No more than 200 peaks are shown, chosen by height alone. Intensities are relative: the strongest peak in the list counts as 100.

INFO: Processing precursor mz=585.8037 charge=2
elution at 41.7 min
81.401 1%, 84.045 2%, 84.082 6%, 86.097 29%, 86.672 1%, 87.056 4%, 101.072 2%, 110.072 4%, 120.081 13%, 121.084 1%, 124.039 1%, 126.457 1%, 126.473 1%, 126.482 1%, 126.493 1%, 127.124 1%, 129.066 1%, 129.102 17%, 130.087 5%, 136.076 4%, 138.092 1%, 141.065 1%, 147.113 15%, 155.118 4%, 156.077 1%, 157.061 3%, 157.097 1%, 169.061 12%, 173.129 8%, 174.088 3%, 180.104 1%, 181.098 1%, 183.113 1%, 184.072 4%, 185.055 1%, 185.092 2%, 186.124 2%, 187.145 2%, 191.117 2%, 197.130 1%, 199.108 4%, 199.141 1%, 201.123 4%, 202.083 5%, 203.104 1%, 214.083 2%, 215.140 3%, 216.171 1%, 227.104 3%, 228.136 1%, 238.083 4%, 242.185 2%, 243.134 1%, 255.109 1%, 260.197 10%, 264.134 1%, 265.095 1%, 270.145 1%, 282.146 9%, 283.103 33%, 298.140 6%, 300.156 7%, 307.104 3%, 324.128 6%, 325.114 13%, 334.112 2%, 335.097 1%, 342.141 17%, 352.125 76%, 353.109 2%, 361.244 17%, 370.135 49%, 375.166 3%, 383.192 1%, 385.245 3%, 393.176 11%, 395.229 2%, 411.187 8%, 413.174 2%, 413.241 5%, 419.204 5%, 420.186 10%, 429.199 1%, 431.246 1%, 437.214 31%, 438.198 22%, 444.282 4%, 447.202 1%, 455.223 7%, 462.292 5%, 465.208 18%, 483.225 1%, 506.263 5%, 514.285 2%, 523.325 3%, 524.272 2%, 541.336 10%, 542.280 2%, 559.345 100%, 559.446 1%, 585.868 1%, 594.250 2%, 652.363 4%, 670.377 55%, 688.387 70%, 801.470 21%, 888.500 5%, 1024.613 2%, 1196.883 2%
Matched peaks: 147.113 = y(1), 260.197 = y(2), 361.244 = y(3), 462.292 = y(4), 559.345 = y(5), 688.387 = y(6), 801.470 = y(7), 888.500 = y(8), 169.061 = b(2), 283.103 = b(3), 370.135 = b(4), 129.102 = y(1)-H2O, 130.087 = y(1)-NH3, 242.185 = y(2)-H2O, 444.282 = y(4)-H2O, 541.336 = y(5)-H2O, 670.377 = y(6)-H2O, 265.095 = b(3)-H2O, 352.125 = b(4)-H2O, 353.109 = b(4)-NH3, 465.208 = b(5)-H2O, 594.250 = b(6)-H2O, 84.045 = a(1), 141.065 = a(2), 255.109 = a(3), 342.141 = a(4), 173.129 = int. SI-CO, 174.088 = int. NS-CO, 181.098 = int. PT-H2O, 183.113 = int. SI-H2O, 184.072 = int. NS-H2O, 185.092 = int. TT-H2O, 187.145 = int. TL-CO, 197.130 = int. TL-H2O, 199.108 = int. PT, 201.123 = int. SI, 202.083 = int. NS, 203.104 = int. TT, 215.140 = int. TL, 227.104 = int. EP, 243.134 = int. IE, 282.146 = int. PTT-H2O, 300.156 = int. PTT, 413.241 = int. PTTL, 429.199 = int. EPTT, 84.082 = imm. K-NH3, 86.097 = imm. L/I, 87.056 = imm. N, 101.072 = imm. Q
Likeliest peptide: [Gln->pyro-Glu]-QGNSIEPTTLK (prob. 99%)
PTMs: cyclisation to pyroglutamate on the N-terminus
Bond coverage: 9 of 10
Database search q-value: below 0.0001
Species: Sordaria macrospora
Order not shown by the fragments: Q1-G2

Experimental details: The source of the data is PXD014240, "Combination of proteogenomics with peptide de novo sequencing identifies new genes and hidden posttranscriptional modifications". The material is from Sordaria macrospora. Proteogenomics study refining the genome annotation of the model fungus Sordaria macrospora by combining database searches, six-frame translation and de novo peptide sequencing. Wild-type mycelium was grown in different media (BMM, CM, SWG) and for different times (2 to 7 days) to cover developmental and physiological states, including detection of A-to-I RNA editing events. Recorded for this sample: strain: R19027 (wild type); genotype: wild type; genome: PRJNA391581; material: mycelium; time: 7 days; medium: BMM liquid medium; method: trypsin digestion, pH 8. Proteins were digested with trypsin.